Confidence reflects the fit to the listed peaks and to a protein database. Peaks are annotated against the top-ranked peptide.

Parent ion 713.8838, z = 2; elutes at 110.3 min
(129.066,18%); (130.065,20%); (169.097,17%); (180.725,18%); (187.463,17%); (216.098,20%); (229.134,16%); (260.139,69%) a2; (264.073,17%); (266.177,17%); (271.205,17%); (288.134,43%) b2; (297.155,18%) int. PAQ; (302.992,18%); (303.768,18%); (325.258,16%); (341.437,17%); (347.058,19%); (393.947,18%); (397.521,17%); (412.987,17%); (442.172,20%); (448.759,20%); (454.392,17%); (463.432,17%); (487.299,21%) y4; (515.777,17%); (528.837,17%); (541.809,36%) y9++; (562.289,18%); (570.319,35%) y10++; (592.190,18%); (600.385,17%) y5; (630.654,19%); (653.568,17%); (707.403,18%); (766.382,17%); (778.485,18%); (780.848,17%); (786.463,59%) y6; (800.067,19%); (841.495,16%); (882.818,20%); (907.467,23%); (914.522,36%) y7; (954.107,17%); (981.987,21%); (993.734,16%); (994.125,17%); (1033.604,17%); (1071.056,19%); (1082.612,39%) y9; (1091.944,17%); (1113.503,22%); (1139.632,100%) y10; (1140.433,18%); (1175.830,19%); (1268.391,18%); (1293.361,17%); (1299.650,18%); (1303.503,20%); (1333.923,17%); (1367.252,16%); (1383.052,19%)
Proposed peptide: TWGPAQWINVVR, confident, 99%
Formula: C67H99N19O16
Calculated mass: 1425.7517 Da
Intensity explained: 33%
Backbone bonds with an ion: 6 of 11
Observed mass: 1425.753 Da

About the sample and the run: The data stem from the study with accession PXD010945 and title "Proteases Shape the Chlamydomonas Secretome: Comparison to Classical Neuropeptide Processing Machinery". Sample species: Chlamydomonas reinhardtii. Experimental condition: material: soluble secretome of mating gametes; extract: SDS-PAGE gel slice, tryptic digest. Protease used: trypsin. Instrument used: Orbitrap Fusion.